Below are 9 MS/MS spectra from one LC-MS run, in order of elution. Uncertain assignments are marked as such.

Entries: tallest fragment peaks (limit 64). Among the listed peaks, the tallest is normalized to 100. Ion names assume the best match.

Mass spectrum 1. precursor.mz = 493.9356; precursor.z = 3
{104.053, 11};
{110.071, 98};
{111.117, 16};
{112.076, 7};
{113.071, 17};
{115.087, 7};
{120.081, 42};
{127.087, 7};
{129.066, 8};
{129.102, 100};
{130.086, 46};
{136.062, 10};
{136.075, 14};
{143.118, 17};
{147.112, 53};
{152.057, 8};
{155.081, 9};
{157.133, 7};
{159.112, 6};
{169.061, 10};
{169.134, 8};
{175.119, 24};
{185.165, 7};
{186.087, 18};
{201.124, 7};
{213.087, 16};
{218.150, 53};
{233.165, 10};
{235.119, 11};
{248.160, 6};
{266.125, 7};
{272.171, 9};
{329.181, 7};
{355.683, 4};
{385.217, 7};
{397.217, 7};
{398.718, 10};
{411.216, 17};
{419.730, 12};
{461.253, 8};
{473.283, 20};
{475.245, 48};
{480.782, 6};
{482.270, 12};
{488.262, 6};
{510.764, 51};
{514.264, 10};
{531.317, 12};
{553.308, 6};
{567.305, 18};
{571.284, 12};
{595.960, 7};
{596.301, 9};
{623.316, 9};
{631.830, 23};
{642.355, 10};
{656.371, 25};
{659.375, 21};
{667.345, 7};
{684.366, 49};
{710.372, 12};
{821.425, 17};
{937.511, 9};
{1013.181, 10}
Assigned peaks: y1 +K at 147.112 | y2 +A at 218.150 | y5 +AIE at 531.317 | y6 +Q at 659.375 | y7++ +H at 398.718 | b3 +[Formyl]-RLS at 385.217 | b4 +E at 514.264 | b5 +G at 571.284 | b6 +L at 684.366 | b7 +H at 821.425 | b7++ at 411.216 | b8++ +Q at 475.245 | b9++ +A at 510.764 | b10++ +I at 567.305 | b11++ +E at 631.830 | b12++ +A at 667.345 | y1-H2O at 129.102 | y1-NH3 at 130.086 | y2-NH3 at 201.124 | y3-H2O at 329.181 | b11-NH3++ at 623.316 | a6 at 656.371 | precursor-NH3+++ at 488.262 | internal HQ at 266.125 | immonium H at 110.071
Top candidate: [Formyl]-RLSEGLHQAIEAK
Confidence in the match: medium

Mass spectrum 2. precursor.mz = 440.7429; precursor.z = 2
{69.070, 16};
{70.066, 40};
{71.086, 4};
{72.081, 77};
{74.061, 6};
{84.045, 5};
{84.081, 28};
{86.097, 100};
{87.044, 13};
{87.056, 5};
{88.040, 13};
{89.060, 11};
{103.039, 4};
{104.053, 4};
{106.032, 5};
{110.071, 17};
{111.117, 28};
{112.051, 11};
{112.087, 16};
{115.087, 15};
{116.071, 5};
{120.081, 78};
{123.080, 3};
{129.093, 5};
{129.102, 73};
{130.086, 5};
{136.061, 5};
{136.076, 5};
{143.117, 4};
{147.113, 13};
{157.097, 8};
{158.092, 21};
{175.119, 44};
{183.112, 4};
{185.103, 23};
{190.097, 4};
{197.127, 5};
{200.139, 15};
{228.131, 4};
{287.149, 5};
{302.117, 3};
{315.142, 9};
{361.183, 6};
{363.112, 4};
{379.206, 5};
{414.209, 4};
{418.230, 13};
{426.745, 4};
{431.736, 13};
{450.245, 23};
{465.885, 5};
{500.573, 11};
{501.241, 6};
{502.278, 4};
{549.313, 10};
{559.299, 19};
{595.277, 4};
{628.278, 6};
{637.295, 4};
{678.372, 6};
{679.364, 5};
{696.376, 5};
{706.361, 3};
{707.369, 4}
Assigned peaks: y1 +R at 175.119 | y3 +GF at 379.206 | y4 +A at 450.245 | y5 +V at 549.313 | y6 +F at 696.376 | b1 +[Formyl]-R at 185.103 | b4 +FVA at 502.278 | b5 +G at 559.299 | b6 +F at 706.361 | y1-NH3 at 158.092 | y6-NH3 at 679.364 | b2-NH3 at 315.142 | b3-NH3 at 414.209 | a6 at 678.372 | precursor-H2O++ at 431.736 | immonium V at 72.081 | immonium R-NH3 at 112.087 | immonium F at 120.081
Top candidate: [Formyl]-RFVAGFR
Confidence in the match: fairly high

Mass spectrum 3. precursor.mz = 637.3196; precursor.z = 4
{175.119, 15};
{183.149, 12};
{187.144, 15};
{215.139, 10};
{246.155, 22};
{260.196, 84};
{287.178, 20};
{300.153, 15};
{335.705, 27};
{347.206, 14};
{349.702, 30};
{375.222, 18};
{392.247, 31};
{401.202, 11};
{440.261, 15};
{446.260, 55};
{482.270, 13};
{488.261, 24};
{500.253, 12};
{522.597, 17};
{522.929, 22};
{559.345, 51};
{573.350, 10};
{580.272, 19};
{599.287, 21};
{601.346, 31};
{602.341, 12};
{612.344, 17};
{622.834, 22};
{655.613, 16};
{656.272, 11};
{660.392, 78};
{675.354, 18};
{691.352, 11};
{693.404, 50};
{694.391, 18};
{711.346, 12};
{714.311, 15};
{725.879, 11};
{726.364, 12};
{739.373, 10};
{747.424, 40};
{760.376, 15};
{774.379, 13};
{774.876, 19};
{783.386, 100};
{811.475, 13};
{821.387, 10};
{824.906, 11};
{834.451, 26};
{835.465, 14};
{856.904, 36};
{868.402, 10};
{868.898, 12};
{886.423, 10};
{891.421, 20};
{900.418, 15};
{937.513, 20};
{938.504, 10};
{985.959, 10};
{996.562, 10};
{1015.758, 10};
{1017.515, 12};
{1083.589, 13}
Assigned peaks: y2 +LK at 260.196 | y3 +D at 375.222 | y4 +A at 446.260 | y5 +I at 559.345 | y6 +T at 660.392 | y7 +S at 747.424 | y8 +S at 834.451 | y11++ +TDM[Oxidation] at 599.287 | y16++ at 868.402 | b3 +LW[Dioxidation]R at 488.261 | b4 +L at 601.346 | b5++ +P at 349.702 | b6 +L at 811.475 | b8 +NA at 996.562 | b9 +S at 1083.589 | b11++ +HE at 675.354 | b12++ +T at 725.879 | b13++ +D at 783.386 | b13+++ at 522.597 | b14++ +M[Oxidation] at 856.904 | b15++ +S at 900.418 | b13-H2O++ at 774.379 | b13-NH3++ at 774.876 | b15-H2O++ at 891.421 | b17-NH3++ at 985.959 | a4 at 573.350 | internal TI-CO at 187.144 | internal TI at 215.139 | internal IAD at 300.153 | internal TIAD at 401.202 | b13+++ isotope at 522.929 | y16++ isotope at 868.898
Top candidate: LW[Dioxidation]RLPLNASHETDM[Oxidation]SSTIADLK
Confidence in the match: fairly high

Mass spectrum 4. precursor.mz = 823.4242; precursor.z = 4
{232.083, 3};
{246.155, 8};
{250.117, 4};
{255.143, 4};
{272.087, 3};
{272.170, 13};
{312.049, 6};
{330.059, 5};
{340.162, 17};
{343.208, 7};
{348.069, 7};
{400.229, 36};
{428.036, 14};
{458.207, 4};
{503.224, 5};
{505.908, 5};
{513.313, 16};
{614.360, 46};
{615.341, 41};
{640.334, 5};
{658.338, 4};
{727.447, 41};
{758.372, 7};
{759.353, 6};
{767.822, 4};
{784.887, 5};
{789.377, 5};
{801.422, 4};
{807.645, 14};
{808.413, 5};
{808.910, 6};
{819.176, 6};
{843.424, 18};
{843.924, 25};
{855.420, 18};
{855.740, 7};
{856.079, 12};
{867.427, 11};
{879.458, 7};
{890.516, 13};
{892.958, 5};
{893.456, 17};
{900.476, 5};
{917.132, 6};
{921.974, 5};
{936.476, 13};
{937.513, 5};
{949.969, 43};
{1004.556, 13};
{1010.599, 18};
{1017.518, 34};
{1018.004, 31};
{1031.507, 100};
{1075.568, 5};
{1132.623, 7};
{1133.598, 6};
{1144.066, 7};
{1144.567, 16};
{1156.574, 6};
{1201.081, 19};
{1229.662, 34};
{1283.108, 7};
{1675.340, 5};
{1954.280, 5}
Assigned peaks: y2 +PR at 272.170 | y3 +A at 343.208 | y4 +G at 400.229 | y5 +L at 513.313 | y6 +T at 614.360 | y7 +L at 727.447 | y8 +Y at 890.516 | y9 +N at 1004.556 | y10 +A at 1075.568 | y11 +G at 1132.623 | y12 +P at 1229.662 | y12++ at 615.341 | b12++ at 758.372 | b12+++ at 505.908 | b14++ +VA at 843.424 | b15++ +V at 892.958 | b17++ +GG at 949.969 | b18++ +Y at 1031.507 | b21++ +PGA at 1144.066 | b22++ +N at 1201.081 | b23+++ +Y at 855.420 | y2-NH3 at 255.143 | y18-H2O++ at 879.458 | b11-H2O++ at 640.334 | precursor-NH3++++ at 819.176 | internal PGAN at 340.162 | internal PGANY at 503.224 | b14++ isotope at 843.924 | b21++ isotope at 1144.567
Top candidate: ARVENLTDRNQW[Dioxidation]VAVGGYPGANYLTLGAPR
Confidence in the match: medium

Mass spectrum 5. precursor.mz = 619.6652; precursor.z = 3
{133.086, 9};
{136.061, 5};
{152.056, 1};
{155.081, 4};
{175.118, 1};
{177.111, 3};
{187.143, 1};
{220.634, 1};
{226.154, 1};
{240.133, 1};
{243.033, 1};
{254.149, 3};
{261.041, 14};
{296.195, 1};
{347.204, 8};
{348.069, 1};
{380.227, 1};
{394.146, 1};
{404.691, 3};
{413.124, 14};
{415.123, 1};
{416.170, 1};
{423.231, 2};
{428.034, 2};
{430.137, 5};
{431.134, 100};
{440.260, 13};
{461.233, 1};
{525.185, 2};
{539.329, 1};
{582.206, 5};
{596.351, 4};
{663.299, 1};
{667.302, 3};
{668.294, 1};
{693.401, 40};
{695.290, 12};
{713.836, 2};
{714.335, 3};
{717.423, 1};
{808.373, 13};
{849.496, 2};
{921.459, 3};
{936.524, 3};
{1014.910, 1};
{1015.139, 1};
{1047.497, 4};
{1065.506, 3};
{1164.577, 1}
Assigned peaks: y1 +R at 175.118 | y4 +PPA at 440.260 | y4++ at 220.634 | y5 +V at 539.329 | y6 +G at 596.351 | y7 +P at 693.401 | y7++ at 347.204 | y9 +GV at 849.496 | y10 +S at 936.524 | b4 at 394.146 | b5 +M at 525.185 | b6 +G at 582.206 | b7 +L at 695.290 | b8 +L at 808.373 | b8++ at 404.691 | b9 +L at 921.459 | b9++ at 461.233 | b11 +SG at 1065.506 | b12 +V at 1164.577 | y4-NH3 at 423.231 | b11-H2O at 1047.497 | internal PG at 155.081 | internal GVP at 254.149
Top candidate: [Formyl]-HNGGMGLLLSGVPGVPPAR
Confidence in the match: medium

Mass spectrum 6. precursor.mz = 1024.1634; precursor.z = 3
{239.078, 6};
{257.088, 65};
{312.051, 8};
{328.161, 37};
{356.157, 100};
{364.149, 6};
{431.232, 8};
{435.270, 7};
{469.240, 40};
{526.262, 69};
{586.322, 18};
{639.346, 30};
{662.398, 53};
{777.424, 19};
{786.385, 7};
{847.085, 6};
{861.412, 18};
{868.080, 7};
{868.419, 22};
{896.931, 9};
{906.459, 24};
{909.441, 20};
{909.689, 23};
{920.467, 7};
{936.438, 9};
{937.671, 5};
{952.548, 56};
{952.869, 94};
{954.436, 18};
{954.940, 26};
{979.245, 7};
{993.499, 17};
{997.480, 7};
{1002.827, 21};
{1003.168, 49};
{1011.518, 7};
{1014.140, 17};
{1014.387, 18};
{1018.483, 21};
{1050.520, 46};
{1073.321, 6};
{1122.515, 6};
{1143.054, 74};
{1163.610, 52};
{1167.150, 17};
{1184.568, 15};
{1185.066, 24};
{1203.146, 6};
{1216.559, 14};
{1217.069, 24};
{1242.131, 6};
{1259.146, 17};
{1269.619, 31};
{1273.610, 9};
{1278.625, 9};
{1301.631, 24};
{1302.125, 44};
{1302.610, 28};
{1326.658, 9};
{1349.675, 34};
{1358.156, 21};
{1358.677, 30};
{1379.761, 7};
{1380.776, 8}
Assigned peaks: y3 +LFR at 435.270 | y6 +GAV at 662.398 | y7 +D at 777.424 | y8 +E at 906.459 | y9 +S at 993.499 | y10 +G at 1050.520 | y11 +L at 1163.610 | y12 +D at 1278.625 | y13 +A at 1349.675 | y21++ at 1143.054 | y22++ +M[Oxidation] at 1216.559 | y24++ +GL at 1301.631 | y25++ +L at 1358.156 | b3 +[Formyl]-GGN at 257.088 | b4 +V at 356.157 | b5 +L at 469.240 | b6 +G at 526.262 | b7 +L at 639.346 | b8 +M[Oxidation] at 786.385 | b16++ at 861.412 | b17++ +A at 896.931 | b18++ +D at 954.436 | y22-CH4SO++ at 1184.568 | y24-CH4SO++ at 1269.619 | b3-H2O at 239.078 | a4 at 328.161 | precursor-CH4SO+++ at 1002.827 | precursor-NH3+++ at 1018.483 | internal LGLM[Oxidation] at 431.232 | b18++ isotope at 954.940 | precursor-CH4SO+++ isotope at 1003.168 | y22-CH4SO++ isotope at 1185.066 | y22++ isotope at 1217.069 | y24++ isotope at 1302.125
Top candidate: [Formyl]-GGNVLGLM[Oxidation]PHPDRAFDADLGSEDGAVLFR
Confidence in the match: fairly high

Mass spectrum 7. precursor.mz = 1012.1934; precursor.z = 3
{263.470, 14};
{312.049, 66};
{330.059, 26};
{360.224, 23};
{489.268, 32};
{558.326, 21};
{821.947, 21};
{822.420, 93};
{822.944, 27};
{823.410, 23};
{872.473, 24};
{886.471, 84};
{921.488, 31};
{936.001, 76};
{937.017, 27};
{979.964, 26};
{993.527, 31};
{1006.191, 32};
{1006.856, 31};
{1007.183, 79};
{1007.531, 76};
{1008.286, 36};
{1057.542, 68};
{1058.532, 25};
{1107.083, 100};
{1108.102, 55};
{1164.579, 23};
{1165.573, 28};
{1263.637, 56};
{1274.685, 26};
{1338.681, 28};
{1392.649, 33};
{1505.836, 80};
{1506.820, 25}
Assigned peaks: nothing assigned
Top candidate: not identified

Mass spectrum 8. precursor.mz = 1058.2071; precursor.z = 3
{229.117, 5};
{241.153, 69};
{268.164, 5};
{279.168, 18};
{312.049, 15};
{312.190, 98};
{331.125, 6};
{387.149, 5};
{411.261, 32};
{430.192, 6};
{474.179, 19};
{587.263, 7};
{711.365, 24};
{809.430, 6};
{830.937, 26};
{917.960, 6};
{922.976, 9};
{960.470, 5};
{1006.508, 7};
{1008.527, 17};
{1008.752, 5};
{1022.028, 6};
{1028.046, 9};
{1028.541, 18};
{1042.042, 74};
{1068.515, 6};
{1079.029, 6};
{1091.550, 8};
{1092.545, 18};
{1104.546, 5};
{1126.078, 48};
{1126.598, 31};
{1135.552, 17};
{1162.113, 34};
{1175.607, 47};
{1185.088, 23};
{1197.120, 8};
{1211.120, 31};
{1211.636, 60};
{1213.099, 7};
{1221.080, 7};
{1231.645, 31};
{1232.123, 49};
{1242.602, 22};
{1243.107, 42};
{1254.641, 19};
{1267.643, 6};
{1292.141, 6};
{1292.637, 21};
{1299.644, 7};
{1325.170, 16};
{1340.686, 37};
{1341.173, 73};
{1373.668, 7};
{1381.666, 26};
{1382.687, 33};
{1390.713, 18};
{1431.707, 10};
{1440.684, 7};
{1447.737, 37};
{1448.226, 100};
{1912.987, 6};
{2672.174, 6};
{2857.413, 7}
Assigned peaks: y2 +LF at 279.168 | y23++ at 1231.645 | y26++ +DNA at 1381.666 | b2 +[Formyl]-LV at 241.153 | b3 +A at 312.190 | b4 +V at 411.261 | b7 +DNA at 711.365 | b15++ at 830.937 | b19++ at 1042.042 | b21++ +PA at 1126.078 | b22++ +V at 1175.607 | b23++ +A at 1211.120 | b24++ +S at 1254.641 | b26++ +GD at 1340.686 | b28++ +VD at 1447.737 | internal DL at 229.117 | internal PAV at 268.164 | internal ASGD at 331.125 | internal GDVD at 387.149
Top candidate: [Formyl]-LVAVDNAPQDVRRPTPPPMPAVASGDVDLF
Confidence in the match: very low

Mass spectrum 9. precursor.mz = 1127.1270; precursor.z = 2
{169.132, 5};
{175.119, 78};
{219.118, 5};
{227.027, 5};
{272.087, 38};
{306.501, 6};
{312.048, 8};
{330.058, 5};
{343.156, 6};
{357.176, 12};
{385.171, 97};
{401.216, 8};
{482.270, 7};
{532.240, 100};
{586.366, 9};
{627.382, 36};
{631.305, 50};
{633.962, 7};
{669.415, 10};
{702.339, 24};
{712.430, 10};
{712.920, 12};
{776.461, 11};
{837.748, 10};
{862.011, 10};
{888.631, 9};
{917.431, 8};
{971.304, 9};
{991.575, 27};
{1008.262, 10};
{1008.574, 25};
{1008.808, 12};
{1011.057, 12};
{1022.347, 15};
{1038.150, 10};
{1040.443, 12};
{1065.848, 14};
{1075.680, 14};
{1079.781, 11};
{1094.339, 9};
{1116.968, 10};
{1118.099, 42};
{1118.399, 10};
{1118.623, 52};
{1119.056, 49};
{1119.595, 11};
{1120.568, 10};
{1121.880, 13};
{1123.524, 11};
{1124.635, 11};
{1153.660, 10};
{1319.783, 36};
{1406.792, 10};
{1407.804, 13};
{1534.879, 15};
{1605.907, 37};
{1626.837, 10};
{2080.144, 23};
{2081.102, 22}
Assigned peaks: y1 +R at 175.119 | y5 at 627.382 | y12++ at 712.430 | y14++ +GA at 776.461 | y18++ at 991.575 | b2 +[Formyl]-NE at 272.087 | b3 +L at 385.171 | b4 +F at 532.240 | b5 +V at 631.305 | b6 +A at 702.339 | b9 +GAS at 917.431 | b15 at 1626.837 | y9-NH3 at 1075.680 | y11-NH3 at 1319.783 | y12-NH3 at 1406.792 | y14-NH3 at 1534.879 | y15-NH3 at 1605.907 | a3 at 357.176 | precursor-H2O++ at 1118.099 | precursor-NH3++ at 1118.623 | y12-NH3 isotope at 1407.804
Top candidate: [Formyl]-NELFVAGASPFPVLRPILER
Confidence in the match: low

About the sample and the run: Sample organism: Caulobacter vibrioides NA1000. The study examines three hipBA toxin-antitoxin modules in Caulobacter crescentus and their role in antibiotic persistence and phosphorylation of aminoacyl-tRNA synthetases. These runs are an initial phosphoproteome of unstressed wild-type NA1000 in exponential growth, analysed as strong cation exchange fractions enriched for phosphopeptides. Cells lysed by pressure disruption, TCA/acetone protein precipitation, Lys-C/trypsin digestion, SCX fractionation, Fe-IMAC phosphopeptide enrichment; nano-LC C18 reversed phase, Q Exactive data-dependent MS/MS, positive mode. The sample: strain: NA1000; material: cells; genotype: wild type; time: exponential phase; medium: PYE; extract: SCX fraction, IMAC phosphopeptide enrichment. The digest was prepared with trypsin. Mass spectrometer Q Exactive, fragmentation HCD.